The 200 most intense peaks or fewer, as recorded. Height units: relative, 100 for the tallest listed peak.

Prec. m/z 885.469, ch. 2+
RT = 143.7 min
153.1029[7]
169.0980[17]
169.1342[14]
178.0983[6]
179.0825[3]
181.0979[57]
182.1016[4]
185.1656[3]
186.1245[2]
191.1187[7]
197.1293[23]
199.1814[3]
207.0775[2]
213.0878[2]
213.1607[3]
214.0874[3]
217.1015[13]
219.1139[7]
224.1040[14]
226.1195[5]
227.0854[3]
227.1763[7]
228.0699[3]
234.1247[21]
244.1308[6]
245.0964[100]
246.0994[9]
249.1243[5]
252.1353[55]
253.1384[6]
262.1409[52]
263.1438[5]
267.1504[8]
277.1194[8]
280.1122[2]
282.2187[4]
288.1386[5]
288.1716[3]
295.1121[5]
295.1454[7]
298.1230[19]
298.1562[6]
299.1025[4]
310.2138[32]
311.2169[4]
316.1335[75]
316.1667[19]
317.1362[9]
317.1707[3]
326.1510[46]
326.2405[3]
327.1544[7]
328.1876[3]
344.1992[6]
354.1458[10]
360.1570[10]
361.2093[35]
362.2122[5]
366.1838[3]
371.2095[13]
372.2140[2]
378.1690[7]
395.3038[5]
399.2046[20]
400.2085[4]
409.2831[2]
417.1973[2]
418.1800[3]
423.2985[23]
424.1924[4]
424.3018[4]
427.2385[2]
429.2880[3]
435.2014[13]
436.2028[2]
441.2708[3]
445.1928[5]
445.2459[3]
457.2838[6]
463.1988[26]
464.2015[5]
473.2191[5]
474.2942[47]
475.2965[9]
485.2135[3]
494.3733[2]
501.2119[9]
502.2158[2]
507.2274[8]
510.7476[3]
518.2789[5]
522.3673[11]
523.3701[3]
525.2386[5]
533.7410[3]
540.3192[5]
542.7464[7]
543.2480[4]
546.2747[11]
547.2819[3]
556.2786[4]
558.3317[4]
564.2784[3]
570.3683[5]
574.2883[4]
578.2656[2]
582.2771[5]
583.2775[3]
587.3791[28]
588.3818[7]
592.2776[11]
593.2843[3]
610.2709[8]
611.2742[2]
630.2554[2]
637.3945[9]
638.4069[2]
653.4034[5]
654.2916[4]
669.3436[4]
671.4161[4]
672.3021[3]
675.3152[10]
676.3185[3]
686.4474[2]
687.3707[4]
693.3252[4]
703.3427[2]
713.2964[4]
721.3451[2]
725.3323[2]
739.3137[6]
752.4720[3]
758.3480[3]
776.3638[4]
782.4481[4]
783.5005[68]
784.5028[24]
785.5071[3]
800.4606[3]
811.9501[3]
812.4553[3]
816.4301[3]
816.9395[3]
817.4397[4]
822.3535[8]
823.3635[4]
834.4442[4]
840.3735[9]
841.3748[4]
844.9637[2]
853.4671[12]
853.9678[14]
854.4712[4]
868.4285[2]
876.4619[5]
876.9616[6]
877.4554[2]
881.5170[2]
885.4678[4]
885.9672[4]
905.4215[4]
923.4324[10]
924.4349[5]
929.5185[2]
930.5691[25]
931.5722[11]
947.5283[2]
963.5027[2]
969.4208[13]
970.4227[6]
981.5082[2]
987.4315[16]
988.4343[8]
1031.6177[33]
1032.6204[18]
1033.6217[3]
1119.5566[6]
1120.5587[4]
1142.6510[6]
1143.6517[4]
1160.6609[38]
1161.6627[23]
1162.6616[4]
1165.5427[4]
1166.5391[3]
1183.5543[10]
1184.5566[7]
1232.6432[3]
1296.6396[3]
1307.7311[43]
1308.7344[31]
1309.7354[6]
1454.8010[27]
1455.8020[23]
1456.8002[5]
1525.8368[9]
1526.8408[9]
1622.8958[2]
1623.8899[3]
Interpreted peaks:
262.14: y(2) +DK
361.21: y(3) +V
474.29: y(4) +L
587.38: y(5) +I
686.45: y(6) +V
783.50: y(7) +P
930.57: y(8) +F
1031.62: y(9) +T
1160.66: y(10) +E
1307.73: y(11) +F
1454.80: y(12) +F
1525.84: y(13) +A
1622.90: y(14) +P
811.95: y(14)^2
245.10: b(2) +M(ox)P
316.13: b(3) +A
463.20: b(4) +F
610.27: b(5) +F
739.31: b(6) +E
987.43: b(8) +TF
1183.55: b(10) +PV
1296.64: b(11) +I
244.13: y(2)-18
1142.65: y(10)-18
181.10: b(2)-64
227.09: b(2)-18
252.14: b(3)-64
298.12: b(3)-18
399.20: b(4)-64
445.19: b(4)-18
546.27: b(5)-64
675.32: b(6)-64
776.36: b(7)-64
822.35: b(7)-18
923.43: b(8)-64
969.42: b(8)-18
1119.56: b(10)-64
1165.54: b(10)-18
1232.64: b(11)-64
217.10: a(2)
288.14: a(3)
582.28: a(5)
853.47: precursor-64^2
876.46: precursor-18^2
885.47: precursor^2
169.10: internal-PA
169.13: internal-PV-28
185.17: internal-VI-28
191.12: internal-AF-28
197.13: internal-PV
199.18: internal-IL-28
213.16: internal-VI
219.11: internal-AF
227.18: internal-IL
249.12: internal-TF
267.15: internal-FF-28
277.12: internal-FE
295.15: internal-FF
310.21: internal-PVI
316.17: internal-PAF
328.19: internal-LVD
344.20: internal-FPV
360.16: internal-FET-18
366.18: internal-AFF
378.17: internal-FET
423.30: internal-PVIL
441.27: internal-ILVD
445.25: internal-TFPV
457.28: internal-FPVI
522.37: internal-PVILV
525.24: internal-FFET
592.28: internal-PAFFE
637.39: internal-PVILVD
693.33: internal-PAFFET
182.10: b(2)-64+i
246.10: b(2)+i
253.14: b(3)-64+i
263.14: y(2)+i
311.22: internal-PVI+i
317.14: b(3)+i
317.17: internal-PAF+i
362.21: y(3)+i
400.21: b(4)-64+i
424.30: internal-PVIL+i
464.20: b(4)+i
475.30: y(4)+i
523.37: internal-PVILV+i
547.28: b(5)-64+i
583.28: a(5)+i
588.38: y(5)+i
593.28: internal-PAFFE+i
611.27: b(5)+i
676.32: b(6)-64+i
784.50: y(7)+i
785.51: y(7)+2i
812.46: y(14)^2+i
823.36: b(7)-18+i
853.97: precursor-64^2+i
854.47: precursor-64^2+2i
876.96: precursor-18^2+i
877.46: precursor-18^2+2i
885.97: precursor^2+i
924.43: b(8)-64+i
931.57: y(8)+i
970.42: b(8)-18+i
988.43: b(8)+i
1032.62: y(9)+i
1033.62: y(9)+2i
1120.56: b(10)-64+i
1143.65: y(10)-18+i
1161.66: y(10)+i
1162.66: y(10)+2i
1166.54: b(10)-18+i
1184.56: b(10)+i
1308.73: y(11)+i
1309.74: y(11)+2i
1455.80: y(12)+i
1456.80: y(12)+2i
1526.84: y(13)+i
1623.89: y(14)+i
Rank 1: M(ox)PAFFETFPVILVDK
P(correct): 99%
Modified residues: oxidation on M1
Formula: C86H128N16O22S
Calculated mass: 1768.9110 Da
Explained intensity: 80%
Measured neutral mass: 1768.923 Da

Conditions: Protease used: trypsin. Recorded on Q Exactive.